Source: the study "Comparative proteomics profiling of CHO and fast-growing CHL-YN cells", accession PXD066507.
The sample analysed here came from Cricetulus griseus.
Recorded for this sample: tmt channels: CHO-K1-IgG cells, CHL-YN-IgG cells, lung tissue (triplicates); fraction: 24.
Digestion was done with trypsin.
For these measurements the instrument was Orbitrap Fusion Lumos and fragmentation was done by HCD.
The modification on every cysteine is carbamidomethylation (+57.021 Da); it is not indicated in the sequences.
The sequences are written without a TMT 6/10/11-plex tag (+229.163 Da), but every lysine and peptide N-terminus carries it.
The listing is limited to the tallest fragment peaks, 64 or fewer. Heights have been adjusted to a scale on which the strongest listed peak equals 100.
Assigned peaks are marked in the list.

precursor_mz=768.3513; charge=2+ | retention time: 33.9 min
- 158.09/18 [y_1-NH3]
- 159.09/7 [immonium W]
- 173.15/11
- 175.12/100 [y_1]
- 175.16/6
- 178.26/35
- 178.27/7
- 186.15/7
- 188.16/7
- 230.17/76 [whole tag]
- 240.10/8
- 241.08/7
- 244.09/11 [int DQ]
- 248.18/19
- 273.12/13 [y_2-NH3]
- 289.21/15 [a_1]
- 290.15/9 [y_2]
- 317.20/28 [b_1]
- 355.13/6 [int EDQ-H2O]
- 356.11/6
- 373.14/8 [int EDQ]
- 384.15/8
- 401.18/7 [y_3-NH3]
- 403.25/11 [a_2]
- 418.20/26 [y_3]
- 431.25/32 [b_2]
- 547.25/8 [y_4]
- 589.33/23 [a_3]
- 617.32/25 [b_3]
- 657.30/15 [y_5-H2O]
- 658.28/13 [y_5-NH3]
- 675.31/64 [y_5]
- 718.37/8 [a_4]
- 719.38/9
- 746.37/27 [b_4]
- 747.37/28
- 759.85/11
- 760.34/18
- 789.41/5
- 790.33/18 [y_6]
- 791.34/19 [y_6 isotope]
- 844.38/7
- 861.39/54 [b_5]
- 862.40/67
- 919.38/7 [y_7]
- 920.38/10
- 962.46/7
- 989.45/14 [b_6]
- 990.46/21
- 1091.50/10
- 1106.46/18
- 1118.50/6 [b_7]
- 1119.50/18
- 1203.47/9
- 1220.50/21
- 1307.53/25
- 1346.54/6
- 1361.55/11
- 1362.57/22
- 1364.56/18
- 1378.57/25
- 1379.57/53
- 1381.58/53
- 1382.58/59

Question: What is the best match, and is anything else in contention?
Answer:
* SNWEDQEQDR, probability 0.99